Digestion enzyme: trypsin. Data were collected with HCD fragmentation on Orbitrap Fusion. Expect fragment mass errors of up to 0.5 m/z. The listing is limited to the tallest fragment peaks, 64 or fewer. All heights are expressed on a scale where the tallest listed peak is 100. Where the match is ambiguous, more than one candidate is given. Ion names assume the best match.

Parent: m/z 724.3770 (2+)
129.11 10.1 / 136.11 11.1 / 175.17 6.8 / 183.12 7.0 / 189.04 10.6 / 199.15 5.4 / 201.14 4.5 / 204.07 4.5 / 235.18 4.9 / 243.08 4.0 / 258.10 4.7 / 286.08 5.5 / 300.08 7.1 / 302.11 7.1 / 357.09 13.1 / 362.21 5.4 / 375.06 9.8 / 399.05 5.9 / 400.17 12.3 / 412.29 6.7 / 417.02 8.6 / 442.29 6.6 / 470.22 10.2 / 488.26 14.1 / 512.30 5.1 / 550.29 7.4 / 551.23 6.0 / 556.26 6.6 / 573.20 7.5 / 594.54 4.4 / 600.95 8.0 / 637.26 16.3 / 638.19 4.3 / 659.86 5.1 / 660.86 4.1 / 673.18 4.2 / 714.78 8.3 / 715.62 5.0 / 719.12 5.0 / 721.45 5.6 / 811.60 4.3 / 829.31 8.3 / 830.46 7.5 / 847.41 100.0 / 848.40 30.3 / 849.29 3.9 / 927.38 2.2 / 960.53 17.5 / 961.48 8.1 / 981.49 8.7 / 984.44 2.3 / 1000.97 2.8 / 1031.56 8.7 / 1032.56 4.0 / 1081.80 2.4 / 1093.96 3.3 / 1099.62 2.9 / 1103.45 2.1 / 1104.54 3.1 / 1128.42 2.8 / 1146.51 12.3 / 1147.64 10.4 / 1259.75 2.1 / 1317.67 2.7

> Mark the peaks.
- 362.21: y3 +TNK
- 550.29: y5 +ST
- 637.26: y6 +S
- 847.41: y8 +PI
- 960.53: y9 +L
- 1031.56: y10 +A
- 1146.51: y11 +D
- 1259.75: y12 +L
- 189.04: b2 +MG
- 302.11: b3 +L
- 417.02: b4 +D
- 488.26: b5 +A
- 129.11: y1-H2O
- 243.08: y2-H2O
- 829.31: y8-H2O
- 399.05: b4-H2O
- 470.22: b5-H2O
- 573.20: a6
- 638.19: y6 M+1
- 848.40: y8 M+1
- 961.48: y9 M+1
- 1032.56: y10 M+1
- 1147.64: y11 M+1

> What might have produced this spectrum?
MGLDALPISSTTNK - 99%

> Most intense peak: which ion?
The signal at m/z 847.41 is annotated y8: the last 8 residues (PISSTTNK), charge 1+.

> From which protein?
Pre-mRNA 3'-end-processing factor FIP1 (fip1l1.S, A0A8J1LRH3), residues 219 to 232 (not unique: other genes encoding it, 2).

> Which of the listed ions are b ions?
b2, b3, b4 and b5.